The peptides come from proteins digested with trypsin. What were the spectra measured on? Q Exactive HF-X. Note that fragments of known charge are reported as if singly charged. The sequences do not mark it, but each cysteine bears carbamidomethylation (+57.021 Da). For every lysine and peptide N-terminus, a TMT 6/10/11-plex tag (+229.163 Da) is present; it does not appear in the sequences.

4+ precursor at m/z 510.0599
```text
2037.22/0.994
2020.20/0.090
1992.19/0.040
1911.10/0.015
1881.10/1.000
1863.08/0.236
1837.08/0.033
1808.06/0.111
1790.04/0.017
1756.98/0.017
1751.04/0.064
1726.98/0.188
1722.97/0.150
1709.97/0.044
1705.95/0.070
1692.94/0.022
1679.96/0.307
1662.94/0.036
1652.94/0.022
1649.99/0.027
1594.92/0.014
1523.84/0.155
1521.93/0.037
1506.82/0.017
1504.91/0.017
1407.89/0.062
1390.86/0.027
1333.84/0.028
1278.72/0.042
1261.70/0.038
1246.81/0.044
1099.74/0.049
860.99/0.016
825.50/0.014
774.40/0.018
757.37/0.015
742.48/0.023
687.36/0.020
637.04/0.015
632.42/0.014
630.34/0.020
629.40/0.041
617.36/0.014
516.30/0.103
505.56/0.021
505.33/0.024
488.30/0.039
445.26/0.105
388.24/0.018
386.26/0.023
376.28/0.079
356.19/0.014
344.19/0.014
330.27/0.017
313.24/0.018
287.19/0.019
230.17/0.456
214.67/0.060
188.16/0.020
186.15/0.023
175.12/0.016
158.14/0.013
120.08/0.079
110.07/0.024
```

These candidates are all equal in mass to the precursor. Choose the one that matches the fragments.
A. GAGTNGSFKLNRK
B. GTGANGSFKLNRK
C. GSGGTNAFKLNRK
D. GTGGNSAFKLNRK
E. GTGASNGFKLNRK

B (GTGANGSFKLNRK). Count of matched b and y ions: 12 for A, 15 for B, 6 for C, 10 for D and 12 for E.

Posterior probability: 99%
Assigned peaks:
120.08: imm. F
230.17: tag ion
287.19: b1
376.28: y1
388.24: b2
445.26: b3
488.30: a4
505.56: p-H2O++++
516.30: b4
629.40: y3-NH3
630.34: b5
632.42: y6++
687.36: b6
742.48: y4-NH3
757.37: b7-NH3
774.40: b7
825.50: y11++
1099.74: y5-NH3
1246.81: y6-NH3
1261.70: b9-NH3
1278.72: b9
1333.84: y7-NH3
1390.86: y8-NH3
1407.89: y8
1504.91: y9-NH3
1521.93: y9
1649.99: y11
1751.04: y12
2037.22: p